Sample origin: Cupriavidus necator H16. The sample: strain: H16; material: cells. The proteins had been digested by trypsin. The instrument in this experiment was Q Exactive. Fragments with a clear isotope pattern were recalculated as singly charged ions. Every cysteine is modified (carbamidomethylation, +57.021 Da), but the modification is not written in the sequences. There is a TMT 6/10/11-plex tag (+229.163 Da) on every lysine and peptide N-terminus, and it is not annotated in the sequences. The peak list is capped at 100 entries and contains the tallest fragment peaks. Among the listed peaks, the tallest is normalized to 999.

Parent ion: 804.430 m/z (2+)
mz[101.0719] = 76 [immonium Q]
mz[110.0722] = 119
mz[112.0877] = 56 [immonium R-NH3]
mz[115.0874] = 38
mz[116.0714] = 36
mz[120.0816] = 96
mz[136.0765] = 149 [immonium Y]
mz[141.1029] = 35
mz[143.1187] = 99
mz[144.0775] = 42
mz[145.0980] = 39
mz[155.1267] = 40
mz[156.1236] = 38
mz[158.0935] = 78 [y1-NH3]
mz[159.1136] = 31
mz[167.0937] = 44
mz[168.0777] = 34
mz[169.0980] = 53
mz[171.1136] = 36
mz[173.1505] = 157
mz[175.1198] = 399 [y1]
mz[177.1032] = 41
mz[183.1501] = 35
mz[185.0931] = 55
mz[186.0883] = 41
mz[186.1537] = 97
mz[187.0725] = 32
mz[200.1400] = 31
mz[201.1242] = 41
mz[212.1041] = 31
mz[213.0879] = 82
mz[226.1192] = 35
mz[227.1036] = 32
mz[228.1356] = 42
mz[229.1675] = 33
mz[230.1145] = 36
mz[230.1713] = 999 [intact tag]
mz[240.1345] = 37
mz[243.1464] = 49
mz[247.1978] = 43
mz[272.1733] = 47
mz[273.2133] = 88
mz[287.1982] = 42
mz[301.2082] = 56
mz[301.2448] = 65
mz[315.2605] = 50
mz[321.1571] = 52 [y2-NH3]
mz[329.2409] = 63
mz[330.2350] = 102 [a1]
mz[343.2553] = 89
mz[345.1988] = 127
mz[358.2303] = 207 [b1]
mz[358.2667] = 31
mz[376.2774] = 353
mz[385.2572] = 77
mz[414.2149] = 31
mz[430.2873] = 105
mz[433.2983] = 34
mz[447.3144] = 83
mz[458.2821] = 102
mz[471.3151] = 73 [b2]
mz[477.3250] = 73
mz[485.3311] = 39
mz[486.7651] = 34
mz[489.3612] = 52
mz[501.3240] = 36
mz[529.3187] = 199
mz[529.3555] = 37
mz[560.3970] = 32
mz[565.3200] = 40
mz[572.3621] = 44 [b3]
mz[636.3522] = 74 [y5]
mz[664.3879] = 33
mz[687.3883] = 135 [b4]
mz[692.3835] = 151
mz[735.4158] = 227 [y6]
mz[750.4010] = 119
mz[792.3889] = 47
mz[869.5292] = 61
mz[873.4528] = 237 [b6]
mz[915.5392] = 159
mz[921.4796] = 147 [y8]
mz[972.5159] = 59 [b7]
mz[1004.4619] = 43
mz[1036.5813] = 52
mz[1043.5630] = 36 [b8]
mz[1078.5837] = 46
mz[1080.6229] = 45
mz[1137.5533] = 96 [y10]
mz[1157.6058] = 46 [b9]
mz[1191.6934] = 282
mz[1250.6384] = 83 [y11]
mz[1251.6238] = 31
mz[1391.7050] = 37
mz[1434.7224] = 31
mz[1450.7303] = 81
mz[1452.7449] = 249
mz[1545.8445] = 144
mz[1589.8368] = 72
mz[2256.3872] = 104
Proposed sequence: QLTDADVANLYR
Confidence: almost certain
Competing matches: n/a
Chemical formula: C67[13C]4H115N18[15N]O23 | Theoretical neutral mass: 1606.8518 Da | Backbone bonds with an ion: 9 of 11 | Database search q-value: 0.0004 | Taxon: Cupriavidus necator | Observed mass: 1606.845 Da